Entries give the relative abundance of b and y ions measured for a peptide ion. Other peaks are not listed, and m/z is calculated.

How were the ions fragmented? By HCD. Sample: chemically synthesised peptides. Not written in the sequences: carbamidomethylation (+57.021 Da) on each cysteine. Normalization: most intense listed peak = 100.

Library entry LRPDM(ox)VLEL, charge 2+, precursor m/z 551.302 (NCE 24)
[132.102,21] (y1)
[261.145,21] (y2)
[270.192,14] (b2)
[315.157,5] (b5++)
[364.692,24] (b6++)
[374.229,8] (y3)
[421.234,39] (b7++)
[482.272,2] (b4)
[485.755,100] (b8++)
[629.308,13] (b5)
[728.376,70] (b6)
[832.412,10] (y7)
[841.460,82] (b7)
[970.503,44] (b8)

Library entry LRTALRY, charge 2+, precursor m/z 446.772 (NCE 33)
[182.081,48] (y1)
[270.192,17] (b2)
[338.182,9] (y2)
[356.235,33] (b6++)
[371.240,6] (b3)
[390.230,11] (y6++)
[442.277,34] (b4)
[451.266,9] (y3)
[522.303,18] (y4)
[555.361,48] (b5)
[623.351,100] (y5)

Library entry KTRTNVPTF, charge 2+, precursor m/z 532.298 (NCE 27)
[166.086,10] (y1)
[267.134,8] (y2)
[350.709,6] (b6++)
[364.187,73] (y3)
[386.251,1] (b3)
[399.235,28] (b7++)
[449.759,53] (b8++)
[463.255,3] (y4)
[601.342,5] (b5)
[700.410,100] (b6)
[834.447,3] (y7)
[898.510,7] (b8)
[935.495,10] (y8)